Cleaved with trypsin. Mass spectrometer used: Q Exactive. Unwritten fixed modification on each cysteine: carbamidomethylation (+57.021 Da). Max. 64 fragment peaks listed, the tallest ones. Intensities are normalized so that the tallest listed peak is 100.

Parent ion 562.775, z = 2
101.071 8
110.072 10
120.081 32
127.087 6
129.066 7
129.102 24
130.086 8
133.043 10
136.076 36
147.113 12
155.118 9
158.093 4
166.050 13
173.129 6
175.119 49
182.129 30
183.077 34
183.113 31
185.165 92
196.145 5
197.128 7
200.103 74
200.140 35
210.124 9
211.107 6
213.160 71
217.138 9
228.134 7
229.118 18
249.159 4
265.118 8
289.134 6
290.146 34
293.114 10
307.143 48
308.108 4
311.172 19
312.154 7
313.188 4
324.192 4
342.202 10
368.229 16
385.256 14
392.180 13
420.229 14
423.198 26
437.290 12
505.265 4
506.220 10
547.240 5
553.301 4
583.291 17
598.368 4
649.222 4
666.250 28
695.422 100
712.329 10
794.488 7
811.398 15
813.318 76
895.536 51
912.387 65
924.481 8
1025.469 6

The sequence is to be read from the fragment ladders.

Precursor m/z 562.775, charge 2+, neutral mass 1123.535 Da.

Series: y; read from: C-terminus; start: water plus a proton (19.018):
y1 175.119: +156.101 = R
y2 290.146: +115.027 = D
y4 506.220: +216.074 = perhaps D + T, or E + S (order unknown)
y5 666.250: +160.030 = C(+57.02)
y6 813.318: +147.068 = F
y7 912.387: +99.069 = V
y8 1025.469: +113.082 = L/I
Subtract the last y ion from the whole peptide (MH+): 99.07 = V

Putting the steps together: VLVFC<gap 216.074>DR. This is not a full sequence. I and L are not distinguished.

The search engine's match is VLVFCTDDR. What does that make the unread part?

The gap of 216.074 is TD, calculated 216.075.
Peptide mass: 1123.533 Da (calculated).

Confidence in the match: 0.99
Fragment ions:
mz,ion
120.081,imm F
133.043,imm C(cam)
158.093,y1-NH3
175.119,y1
185.165,a2
213.160,b2
290.146,y2
506.220,y4
649.222,y5-NH3
666.250,y5
813.318,y6
912.387,y7
1025.469,y8
Another precursor seems to contribute: AQIVEYLCK, 2+, precursor 562.30. Ions: y1 147.113, b2 200.103, y2 307.143, b3 313.188, y3 420.229, y4 583.291, y5 712.329, y6 811.398, y7 924.481